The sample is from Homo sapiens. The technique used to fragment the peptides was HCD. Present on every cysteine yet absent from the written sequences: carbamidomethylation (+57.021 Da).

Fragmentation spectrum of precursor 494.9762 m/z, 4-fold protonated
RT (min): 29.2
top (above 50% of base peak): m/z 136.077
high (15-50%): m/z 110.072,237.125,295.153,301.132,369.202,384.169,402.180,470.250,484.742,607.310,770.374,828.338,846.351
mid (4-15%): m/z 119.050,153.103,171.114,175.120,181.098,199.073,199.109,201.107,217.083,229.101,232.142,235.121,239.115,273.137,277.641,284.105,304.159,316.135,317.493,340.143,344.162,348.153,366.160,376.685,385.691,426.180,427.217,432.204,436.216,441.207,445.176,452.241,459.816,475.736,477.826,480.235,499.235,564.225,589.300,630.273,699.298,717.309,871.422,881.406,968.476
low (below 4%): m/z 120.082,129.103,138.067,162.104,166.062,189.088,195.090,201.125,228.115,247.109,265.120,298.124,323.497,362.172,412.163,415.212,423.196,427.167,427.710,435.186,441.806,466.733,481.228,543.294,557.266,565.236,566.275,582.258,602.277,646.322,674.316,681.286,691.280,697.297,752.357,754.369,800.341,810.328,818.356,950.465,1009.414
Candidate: TYHPMSEYPTYHTHGR - near certain, 99%
PTMs: none
Intensity explained: 81%
Bonds covered: 14 of 15
Species: Homo sapiens
Order not shown by the fragments: T1-Y2
Labelled peaks: 110.072 (immonium H), 136.077 (immonium Y), 171.114 (internal PT-CO), 175.120 (y1), 181.098 (internal PT-H2O), 189.088 (internal SE-CO), 195.090 (internal HG), 199.073 (internal SE-H2O), 199.109 (internal PT), 201.107 (internal PM-CO), 217.083 (internal SE), 229.101 (internal PM), 232.142 (y2), 235.121 (internal HP), 237.125 (a2), 239.115 (internal HT), 247.109 (b2-H2O), 265.120 (b2), 273.137 (internal YH-CO), 295.153 (y5-H2O 2+), 298.124 (internal PMS-H2O), 301.132 (internal YH), 304.159 (y5 2+), 316.135 (internal PMS), 323.497 (y8 3+), 344.162 (internal YPT-H2O), 362.172 (internal YPT), 366.160 (internal HPM), 369.202 (y3), 376.685 (y6-H2O 2+), 384.169 (b3-H2O), 385.691 (y6 2+), 402.180 (b3), 436.216 (y7 2+), 445.176 (internal PMSE), 452.241 (y4-H2O), 470.250 (y4), 475.736 (y8-H2O 2+), 481.228 (b4-H2O), 484.742 (y8 2+), 499.235 (b4), 557.266 (y9-H2O 2+), 566.275 (y9 2+), 589.300 (y5-H2O), 602.277 (a5), 607.310 (y5), 630.273 (b5), 674.316 (y11 2+), 699.298 (b6-H2O), 717.309 (b6), 752.357 (y6-H2O), 770.374 (y6), 818.356 (a7), 828.338 (b7-H2O), 846.351 (b7), 871.422 (y7), 950.465 (y8-H2O), 968.476 (y8), 1009.414 (b8)